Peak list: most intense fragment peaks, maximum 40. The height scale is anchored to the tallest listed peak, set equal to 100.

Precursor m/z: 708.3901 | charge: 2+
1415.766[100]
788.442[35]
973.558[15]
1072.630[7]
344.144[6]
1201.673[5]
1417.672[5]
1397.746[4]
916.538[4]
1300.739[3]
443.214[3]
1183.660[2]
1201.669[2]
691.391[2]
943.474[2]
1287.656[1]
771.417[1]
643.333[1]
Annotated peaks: 1415.766 -> p; 788.442 -> y6; 973.558 -> y8; 1072.630 -> y9; 344.144 -> b3; 916.538 -> y7; 1300.739 -> y11; 443.214 -> b4; 1183.660 -> y10-H2O; 1201.669 -> y10; 691.391 -> y5; 771.417 -> y6-NH3
Rank 1: DVEVGKPLQFQR [high]
Molecular formula: C63H102N18O19
Calculated monoisotopic mass: 1414.7569 Da
Mass error: +6.2 ppm
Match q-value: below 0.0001
Residues the ladder does not order: L8-R12

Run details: The sample is from Chryseobacterium nematophagum. The protein sample was treated with trypsin for digestion. The mass spectrometer was timsTOF HT.